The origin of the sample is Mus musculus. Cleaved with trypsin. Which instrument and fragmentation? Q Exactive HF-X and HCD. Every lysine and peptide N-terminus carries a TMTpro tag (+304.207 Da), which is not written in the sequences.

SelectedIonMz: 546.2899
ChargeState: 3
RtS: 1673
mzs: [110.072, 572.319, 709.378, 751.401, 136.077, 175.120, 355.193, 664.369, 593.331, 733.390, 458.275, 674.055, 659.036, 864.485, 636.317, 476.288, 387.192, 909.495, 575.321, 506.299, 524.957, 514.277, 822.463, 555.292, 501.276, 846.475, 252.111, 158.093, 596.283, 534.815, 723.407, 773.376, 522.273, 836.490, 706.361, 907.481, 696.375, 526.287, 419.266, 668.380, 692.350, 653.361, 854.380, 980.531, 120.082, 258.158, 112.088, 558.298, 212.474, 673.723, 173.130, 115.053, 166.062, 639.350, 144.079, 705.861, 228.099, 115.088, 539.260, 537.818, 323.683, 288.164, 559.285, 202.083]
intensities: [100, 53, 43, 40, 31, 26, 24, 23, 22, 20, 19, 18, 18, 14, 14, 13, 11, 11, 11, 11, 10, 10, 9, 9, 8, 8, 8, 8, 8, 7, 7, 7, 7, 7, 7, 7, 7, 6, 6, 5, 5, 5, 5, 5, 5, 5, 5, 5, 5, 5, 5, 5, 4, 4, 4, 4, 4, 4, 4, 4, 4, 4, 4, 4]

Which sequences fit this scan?
1. GGSSASLHNSLM(+15.99)R, probability 99%

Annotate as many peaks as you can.
- y1, 175.120
- y4, 522.273
- y5, 636.317
- y6, 773.376
- y6^2, 387.192
- b2, 419.266
- b3, 506.299
- b4, 593.331
- b5, 664.369
- b6, 751.401
- b7, 864.485
- b8^2, 501.276
- b9^2, 558.298
- y1-NH3, 158.093
- y2-CH4SO, 258.158
- y4-CH4SO, 458.275
- y5-CH4SO, 572.319
- y6-CH4SO, 709.378
- y6-CH4SO^2, 355.193
- y7-CH4SO, 822.463
- y8-CH4SO, 909.495
- y9-CH4SO, 980.531
- b4-H2O, 575.321
- b6-H2O, 733.390
- b7-H2O, 846.475
- a6, 723.407
- a7, 836.490
- parent-CH4SO^3, 524.957
- int. NS, 202.083
- int. HN, 252.111
- imm. H, 110.072
- imm. R-NH3, 112.088

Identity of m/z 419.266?
That peak, m/z 419.266, is b2: the first 2 residues (GG), charge 1+.

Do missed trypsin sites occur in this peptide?
Count: 0.

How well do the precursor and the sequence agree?
Referenced to the computed m/z of 546.2847, the error is +9.5 ppm.

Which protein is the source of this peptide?
Sodium/potassium/calcium exchanger 2 (Slc24a2, Q8BUN9), residues 332 to 344.